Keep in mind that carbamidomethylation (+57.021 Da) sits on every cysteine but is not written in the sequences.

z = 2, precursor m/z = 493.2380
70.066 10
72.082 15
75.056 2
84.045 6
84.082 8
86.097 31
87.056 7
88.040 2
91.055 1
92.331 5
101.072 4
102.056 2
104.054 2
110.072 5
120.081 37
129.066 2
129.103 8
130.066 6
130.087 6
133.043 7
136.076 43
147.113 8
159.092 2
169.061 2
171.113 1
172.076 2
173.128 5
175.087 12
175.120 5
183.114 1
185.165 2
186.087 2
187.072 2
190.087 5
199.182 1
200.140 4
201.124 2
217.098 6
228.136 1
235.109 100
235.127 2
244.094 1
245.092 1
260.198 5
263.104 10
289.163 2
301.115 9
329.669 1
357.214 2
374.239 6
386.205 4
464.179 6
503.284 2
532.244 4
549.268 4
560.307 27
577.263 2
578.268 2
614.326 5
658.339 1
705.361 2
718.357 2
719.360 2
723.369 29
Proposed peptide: DFYGENIK, confident, 99%
Mods: none
Chemical formula: C45H64N10O15
Share of listed intensity explained: 73%
Bond coverage: 6 of 7
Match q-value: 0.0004
Neutral mass: 984.461 Da
Peak annotations: 147.113: y1+ | 260.198: y2+ | 374.239: y3+ | 503.284: y4+ | 560.307: y5+ | 723.369: y6+ | 263.104: b2+ | 129.103: y1-H2O+ | 130.087: y1-NH3+ | 357.214: y3-NH3+ | 705.361: y6-H2O+ | 245.092: b2-H2O+ | 88.040: a1+ | 235.109: a2+ | 169.061: int GE-H2O | 187.072: int GE | 200.140: int NI-CO | 228.136: int NI | 244.094: int EN | 301.115: int GEN | 464.179: int YGEN | 84.045: immonium E-H2O | 84.082: immonium K-NH3 | 86.097: immonium L/I | 87.056: immonium N | 102.056: immonium E | 120.081: immonium F | 136.076: immonium Y

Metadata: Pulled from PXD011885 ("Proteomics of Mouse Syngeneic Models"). The specimen is from Mus musculus. Sample conditions: strain: EL4; tumor type: T cell lymphoma; extract: membrane-enriched fraction. Digestion enzyme: trypsin. Acquired on Q Exactive with HCD.